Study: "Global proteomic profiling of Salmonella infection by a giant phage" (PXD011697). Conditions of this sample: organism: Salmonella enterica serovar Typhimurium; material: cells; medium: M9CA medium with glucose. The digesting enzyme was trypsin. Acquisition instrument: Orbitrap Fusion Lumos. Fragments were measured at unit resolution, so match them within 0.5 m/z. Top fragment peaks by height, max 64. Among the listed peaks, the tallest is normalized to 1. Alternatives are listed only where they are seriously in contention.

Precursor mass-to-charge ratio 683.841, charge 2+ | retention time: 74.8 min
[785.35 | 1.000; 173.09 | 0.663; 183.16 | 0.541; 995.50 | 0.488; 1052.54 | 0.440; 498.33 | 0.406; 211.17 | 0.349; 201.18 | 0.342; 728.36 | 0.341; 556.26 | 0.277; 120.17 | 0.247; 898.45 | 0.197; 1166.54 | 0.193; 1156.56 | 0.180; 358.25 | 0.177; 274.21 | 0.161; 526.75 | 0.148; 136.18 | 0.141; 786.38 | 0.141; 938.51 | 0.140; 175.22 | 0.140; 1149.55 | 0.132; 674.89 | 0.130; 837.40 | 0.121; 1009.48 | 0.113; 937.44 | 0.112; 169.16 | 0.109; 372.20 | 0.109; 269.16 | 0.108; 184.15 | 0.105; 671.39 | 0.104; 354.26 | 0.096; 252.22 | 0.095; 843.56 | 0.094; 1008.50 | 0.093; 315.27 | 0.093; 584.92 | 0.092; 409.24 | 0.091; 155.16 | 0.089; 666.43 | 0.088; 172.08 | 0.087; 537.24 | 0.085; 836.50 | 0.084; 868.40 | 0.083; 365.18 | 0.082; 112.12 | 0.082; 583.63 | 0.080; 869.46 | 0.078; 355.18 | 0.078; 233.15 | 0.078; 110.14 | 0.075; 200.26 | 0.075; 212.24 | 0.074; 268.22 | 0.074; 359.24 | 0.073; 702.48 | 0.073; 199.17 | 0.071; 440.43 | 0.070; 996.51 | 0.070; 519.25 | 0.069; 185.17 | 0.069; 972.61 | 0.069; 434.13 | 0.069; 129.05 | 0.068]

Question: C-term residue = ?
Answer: Residue: arginine (R).

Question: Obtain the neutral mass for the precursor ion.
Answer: Neutral mass = 2 × (m/z − 1.00728) = 1365.667 Da.

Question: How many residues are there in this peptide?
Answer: Peptide length = 13 residues.

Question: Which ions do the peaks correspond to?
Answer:
  175.22 y_1 +R
  409.24 y_3 +SF
  556.26 y_4 +F
  671.39 y_5 +D
  728.36 y_6 +G
  785.35 y_7 +G
  898.45 y_8 +L
  995.50 y_9 +P
  498.33 y_9 2+
  1052.54 y_10 +G
  526.75 y_10 2+
  1166.54 y_11 +N
  201.18 b_2 +SL
  315.27 b_3 +N
  372.20 b_4 +G
  1149.55 y_11-NH3
  183.16 b_2-H2O
  354.26 b_4-H2O
  173.09 a_2
  674.89 precursor-H2O 2+
  120.17 immonium F
  786.38 y_7 M+1
  996.51 y_9 M+1

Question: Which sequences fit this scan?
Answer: SLNGPLGGDFSFR
Confidence in the match: 0.99

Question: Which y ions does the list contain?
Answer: y1, y3, y4, y5, y6, y7, y8, y9, y10 and y11.

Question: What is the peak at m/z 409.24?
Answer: It is y_3 at m/z 409.24: the last 3 residues (SFR), charge 1+.